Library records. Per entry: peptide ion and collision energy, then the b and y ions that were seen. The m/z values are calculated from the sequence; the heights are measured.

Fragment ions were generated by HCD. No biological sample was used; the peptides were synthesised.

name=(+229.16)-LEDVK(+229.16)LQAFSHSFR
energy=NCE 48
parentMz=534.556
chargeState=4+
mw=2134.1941
m/z        Height     ion
================================
175.119    29         y_1
273.643    10         y_4++
317.159    3          y_5++
322.187    9          y_2
343.254    21         b_1
409.219    33         y_3
472.297    16         b_2
522.329    100        b_5++
546.278    14         y_4
578.871    19         b_6++
587.324    66         b_3
633.310    17         y_5
642.900    18         b_7++
678.419    3          b_8++
686.392    9          b_4
780.379    7          y_6
851.416    6          y_7
979.474    2          y_8

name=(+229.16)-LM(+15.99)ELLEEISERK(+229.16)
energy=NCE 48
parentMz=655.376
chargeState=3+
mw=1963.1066
m/z        Height     ion
================================
266.692    40         y_2++
331.213    10         y_3++
343.254    78         b_1
374.729    9          y_4++
376.276    100        y_1
431.271    67         y_5++
490.290    10         b_2
495.793    38         y_6++
532.377    12         y_2
560.314    8          y_7++
616.856    12         y_8++
619.332    26         b_3
661.419    4          y_3
673.398    17         y_9++
732.416    37         b_4
737.919    11         y_10++
748.451    14         y_4
794.926    2          b_11++
845.500    13         b_5
861.536    12         y_5
974.543    8          b_6
990.578    13         y_6
1103.586   7          b_7
1119.621   16         y_7
1216.670   2          b_8
1232.705   13         y_8
1345.789   6          y_9

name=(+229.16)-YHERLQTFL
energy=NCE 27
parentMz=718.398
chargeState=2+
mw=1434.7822
m/z        Height     ion
================================
279.170    10         y_2
380.218    4          y_3
393.234    37         b_1
408.222    10         b_4++
464.764    8          b_5++
508.277    3          y_4
528.793    28         b_6++
579.317    43         b_7++
621.361    4          y_5
652.851    100        b_8++
659.335    19         b_3
777.462    23         y_6
815.436    5          b_4
906.504    10         y_7
1043.563   27         y_8
1056.579   4          b_6

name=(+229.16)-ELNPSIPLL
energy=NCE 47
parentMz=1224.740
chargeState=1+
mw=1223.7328
m/z        Height     ion
================================
245.186    3          y_2
342.239    1          y_3
359.213    100        b_1
472.297    31         b_2
586.340    39         b_3
683.393    5          b_4
770.425    2          b_5

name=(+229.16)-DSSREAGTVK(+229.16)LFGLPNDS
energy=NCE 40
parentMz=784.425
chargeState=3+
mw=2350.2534
m/z        Height     ion
================================
106.050    5          y_1
221.077    14         y_2
335.120    15         y_3
338.185    12         b_4++
345.197    34         b_1
402.706    12         b_5++
432.173    94         y_4
432.229    12         b_2
545.257    7          y_5
566.793    7          b_9++
675.362    8          b_4
710.406    7          y_11++
745.422    77         b_10++
801.964    49         b_11++
875.499    45         b_12++
904.009    100        b_13++
960.551    20         b_14++
1132.580   14         b_9

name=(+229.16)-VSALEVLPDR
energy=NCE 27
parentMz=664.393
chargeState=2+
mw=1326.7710
m/z        Height     ion
================================
175.119    100        y_1
329.239    46         b_1
387.199    21         y_3
416.271    10         b_2
487.308    13         b_3
500.283    11         y_4
599.351    46         y_5
600.392    15         b_4
729.434    57         b_5
828.503    50         b_6
841.478    13         y_7
912.515    13         y_8
941.587    71         b_7
999.547    67         y_9
1153.667   74         b_9

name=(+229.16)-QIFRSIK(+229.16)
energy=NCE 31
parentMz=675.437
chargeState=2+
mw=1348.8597
m/z        Height     ion
================================
358.229    53         b_1
376.276    100        y_1
431.261    12         b_5++
471.313    25         b_2
487.803    20         b_6++
489.360    28         y_2
576.392    45         y_3
618.381    14         b_3
732.493    17         y_4
774.482    31         b_4
861.514    12         b_5
879.561    25         y_5
974.598    33         b_6
992.645    66         y_6